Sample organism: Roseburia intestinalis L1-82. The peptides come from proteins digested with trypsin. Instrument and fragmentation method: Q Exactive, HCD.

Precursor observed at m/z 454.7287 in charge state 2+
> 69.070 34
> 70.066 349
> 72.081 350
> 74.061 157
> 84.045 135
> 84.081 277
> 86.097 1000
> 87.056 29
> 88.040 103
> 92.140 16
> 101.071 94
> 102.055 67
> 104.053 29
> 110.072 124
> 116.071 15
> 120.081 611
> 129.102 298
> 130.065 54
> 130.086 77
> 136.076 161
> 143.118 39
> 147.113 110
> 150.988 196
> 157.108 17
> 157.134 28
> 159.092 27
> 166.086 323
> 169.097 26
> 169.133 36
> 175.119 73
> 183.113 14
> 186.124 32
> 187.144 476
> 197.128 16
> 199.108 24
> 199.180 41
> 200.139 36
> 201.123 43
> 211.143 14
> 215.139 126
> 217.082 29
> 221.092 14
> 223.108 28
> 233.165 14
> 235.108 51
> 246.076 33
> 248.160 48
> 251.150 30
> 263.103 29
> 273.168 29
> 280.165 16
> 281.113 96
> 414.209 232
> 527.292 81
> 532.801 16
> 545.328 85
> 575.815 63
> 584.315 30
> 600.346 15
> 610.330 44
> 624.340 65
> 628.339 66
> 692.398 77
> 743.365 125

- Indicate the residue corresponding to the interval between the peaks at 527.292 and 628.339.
  The spacing comes out at 101.047. That corresponds to threonine (T), residue mass 101.048.

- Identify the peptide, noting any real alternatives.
  1. RAADLTDF [firm]

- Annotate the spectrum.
  74.061 [Imm-T], 86.097 [Imm-L/I], 88.040 [Imm-D], 120.081 [Imm-F], 166.086 [y1], 263.103 [y2-H2O], 281.113 [y2], 414.209 [b4], 527.292 [b5], 600.346 [a6], 610.330 [b6-H2O], 628.339 [b6], 743.365 [b7]